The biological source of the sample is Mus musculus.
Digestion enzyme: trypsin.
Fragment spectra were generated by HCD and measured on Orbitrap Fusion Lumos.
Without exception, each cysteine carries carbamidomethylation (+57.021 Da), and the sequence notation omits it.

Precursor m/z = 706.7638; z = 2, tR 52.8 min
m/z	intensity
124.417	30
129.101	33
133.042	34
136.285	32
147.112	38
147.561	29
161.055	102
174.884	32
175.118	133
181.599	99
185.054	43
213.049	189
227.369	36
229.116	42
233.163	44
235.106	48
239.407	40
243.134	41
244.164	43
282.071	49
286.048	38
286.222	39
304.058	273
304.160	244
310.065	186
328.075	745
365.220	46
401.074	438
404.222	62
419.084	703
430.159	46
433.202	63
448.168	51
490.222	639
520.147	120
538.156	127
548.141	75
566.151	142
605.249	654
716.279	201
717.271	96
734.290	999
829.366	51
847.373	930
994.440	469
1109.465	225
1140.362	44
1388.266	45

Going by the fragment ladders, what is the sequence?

Given a precursor m/z of 706.7638 and a charge of 2+, the neutral mass equals 1411.513 Da.

y series read C-terminus first; origin at water plus a proton (19.018):
y1 175.118: +156.100 = R
y2 304.160: +129.042 = E
y3 433.202: +129.042 = E
y4 490.222: +57.020 = G
y5 605.249: +115.027 = D
y6 734.290: +129.041 = E
y7 847.373: +113.083 = L/I
y8 994.440: +147.067 = F
y9 1109.465: +115.025 = D
Remainder from the last y ion to MH+: 303.06 = an unread stretch

Start at 1.007 (a proton) and follow the b series from the N-terminus:
b? 304.058: +303.051 = an unread stretch
b? 419.084: +115.026 = D
b? 566.151: +147.067 = F

That gives [303.051]DFLEDGEER; these steps do not settle the rest. L is written for L/I.

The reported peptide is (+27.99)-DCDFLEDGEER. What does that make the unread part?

Gap 303.051 -> (+27.99)-DC(+57.02) (303.053)
Whole peptide: calculated 1411.520 Da, measured 1411.513.

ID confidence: probable
Marked peaks: 734.290 -> y_6; 847.373 -> y_7; 419.084 -> b_3; 605.249 -> y_5; 490.222 -> y_4; 994.440 -> y_8; 401.074 -> b_3-H2O; 304.058 -> b_2; 304.160 -> y_2; 1109.465 -> y_9; 716.279 -> y_6-H2O; 566.151 -> b_4; 175.118 -> y_1; 538.156 -> a_4; 548.141 -> b_4-H2O; 433.202 -> y_3; 829.366 -> y_7-H2O; 243.134 -> internal LE; 286.048 -> b_2-H2O; 133.042 -> imm. C(cam)